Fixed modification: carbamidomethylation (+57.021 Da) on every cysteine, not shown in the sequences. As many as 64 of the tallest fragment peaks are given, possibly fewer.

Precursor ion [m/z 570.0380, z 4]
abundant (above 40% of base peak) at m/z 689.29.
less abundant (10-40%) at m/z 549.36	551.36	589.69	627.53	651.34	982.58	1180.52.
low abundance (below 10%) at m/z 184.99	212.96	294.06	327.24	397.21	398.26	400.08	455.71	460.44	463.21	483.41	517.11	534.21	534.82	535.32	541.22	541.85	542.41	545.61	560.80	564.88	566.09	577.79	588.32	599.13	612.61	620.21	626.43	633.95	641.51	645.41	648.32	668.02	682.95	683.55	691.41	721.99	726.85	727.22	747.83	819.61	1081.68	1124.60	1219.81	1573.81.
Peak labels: y19+++ at 689.29; y10++ at 549.36; y17+++ at 627.53; y9 at 982.58; b11 at 1180.52; y15+++ at 551.36; y16+++ or y11-H2O++ at 589.69; y18+++ at 651.34; b2 at 212.96; y20+++ at 726.85; b12++ at 648.32; b10++ at 541.22; b6 at 626.43; b4 at 398.26; y6 at 641.51; b13-H2O++ at 668.02; b3 at 327.24
ID: VLNAIDPDKDVDGFHPVNVGR 99%
Modifications: none; Calculated monoisotopic mass: 2276.1549 Da; Precursor error: -14.1 ppm; Backbone bonds with an ion: 9 of 20; Measured neutral mass: 2276.123 Da; Residues the ladder does not order: I5-D6, P7-D10, G13-H15, P16-R21

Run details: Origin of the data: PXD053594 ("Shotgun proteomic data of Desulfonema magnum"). The origin of the sample is Desulfonema magnum str. Montpellier. Enzymatic digestion was performed using trypsin. The measurements were made on Bruker Daltonics amaZon series. Fragment masses are of low resolution, good to about 0.5 m/z.